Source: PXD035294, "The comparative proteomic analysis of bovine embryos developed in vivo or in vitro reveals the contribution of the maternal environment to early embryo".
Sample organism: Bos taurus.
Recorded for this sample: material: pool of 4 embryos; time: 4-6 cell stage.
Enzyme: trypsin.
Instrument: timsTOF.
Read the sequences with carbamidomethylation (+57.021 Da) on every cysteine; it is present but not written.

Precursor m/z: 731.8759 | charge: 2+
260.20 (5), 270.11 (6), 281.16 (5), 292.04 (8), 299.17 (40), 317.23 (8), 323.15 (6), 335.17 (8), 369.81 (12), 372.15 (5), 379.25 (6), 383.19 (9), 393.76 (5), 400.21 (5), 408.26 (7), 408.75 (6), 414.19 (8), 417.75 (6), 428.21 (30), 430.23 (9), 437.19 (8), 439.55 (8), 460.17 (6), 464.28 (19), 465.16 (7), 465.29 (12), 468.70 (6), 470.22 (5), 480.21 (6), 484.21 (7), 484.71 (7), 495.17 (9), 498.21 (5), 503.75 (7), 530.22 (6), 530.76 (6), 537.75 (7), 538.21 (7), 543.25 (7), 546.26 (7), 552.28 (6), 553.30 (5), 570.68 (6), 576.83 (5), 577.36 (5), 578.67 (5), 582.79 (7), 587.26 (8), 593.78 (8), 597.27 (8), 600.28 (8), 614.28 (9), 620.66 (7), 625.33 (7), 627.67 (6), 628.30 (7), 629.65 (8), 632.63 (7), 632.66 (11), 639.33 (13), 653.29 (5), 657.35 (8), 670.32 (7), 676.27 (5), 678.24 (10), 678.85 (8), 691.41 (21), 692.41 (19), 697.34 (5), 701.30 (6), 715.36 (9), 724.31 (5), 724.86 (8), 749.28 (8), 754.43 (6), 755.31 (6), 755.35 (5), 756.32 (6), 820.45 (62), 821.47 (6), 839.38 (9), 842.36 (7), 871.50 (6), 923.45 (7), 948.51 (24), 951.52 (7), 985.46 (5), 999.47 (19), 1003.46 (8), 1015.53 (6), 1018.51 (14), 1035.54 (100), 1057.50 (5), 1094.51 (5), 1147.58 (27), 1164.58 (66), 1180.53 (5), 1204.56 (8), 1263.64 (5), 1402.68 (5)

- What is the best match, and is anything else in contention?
  ANLESQENIGFIK (prob. 99%)

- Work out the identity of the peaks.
  260.20 is y2; 464.28 is y4; 577.36 is y5; 691.41 is y6; 820.45 is y7; 948.51 is y8; 1035.54 is y9; 1164.58 is y10; 582.79 is y10++; 639.33 is y11++; 299.17 is b3; 428.21 is b4; 999.47 is b9; 1018.51 is y9-NH3; 1147.58 is y10-NH3; 281.16 is b3-H2O; 498.21 is b5-NH3; 755.31 is b7-NH3; 372.15 is QEN internal; 414.19 is ENIG internal

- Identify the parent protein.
  SKA complex subunit 3 (SKA3, A8PUI7), residues 65 to 77.

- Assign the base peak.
  The annotation at m/z 1035.54 is y9, which stands for the last 9 residues (SQENIGFIK), charge 1+.